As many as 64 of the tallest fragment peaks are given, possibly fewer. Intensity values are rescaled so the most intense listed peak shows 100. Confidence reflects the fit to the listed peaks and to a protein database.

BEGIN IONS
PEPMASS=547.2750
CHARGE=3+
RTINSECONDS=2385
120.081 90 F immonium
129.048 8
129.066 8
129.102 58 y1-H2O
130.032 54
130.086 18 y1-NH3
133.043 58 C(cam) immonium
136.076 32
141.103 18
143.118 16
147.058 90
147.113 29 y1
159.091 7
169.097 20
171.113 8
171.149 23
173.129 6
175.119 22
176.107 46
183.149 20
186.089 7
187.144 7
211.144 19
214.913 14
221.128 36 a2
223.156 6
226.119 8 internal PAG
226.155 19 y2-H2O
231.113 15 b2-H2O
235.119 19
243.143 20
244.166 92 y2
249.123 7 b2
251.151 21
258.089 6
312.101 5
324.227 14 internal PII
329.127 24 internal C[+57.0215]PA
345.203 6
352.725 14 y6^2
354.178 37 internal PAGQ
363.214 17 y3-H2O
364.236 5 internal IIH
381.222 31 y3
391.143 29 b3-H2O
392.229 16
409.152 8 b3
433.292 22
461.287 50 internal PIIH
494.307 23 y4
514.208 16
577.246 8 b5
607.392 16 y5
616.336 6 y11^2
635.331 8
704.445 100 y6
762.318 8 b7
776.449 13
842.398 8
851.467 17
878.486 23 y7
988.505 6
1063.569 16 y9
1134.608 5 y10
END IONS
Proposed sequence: FTC[+57.0215]PAGQC[+71.0371]PIIHPK (confidence 0.90)
Elemental formula: C73H114N20O19S2
Matched intensity: 59%
Backbone bonds with an ion: 11 of 13
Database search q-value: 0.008
Protein's organism: Dreissena polymorpha
Precursor neutral mass: 1638.803 Da

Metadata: The sample analysed here came from Dreissena polymorpha. The peptides result from digestion with trypsin. Data were collected on Q Exactive.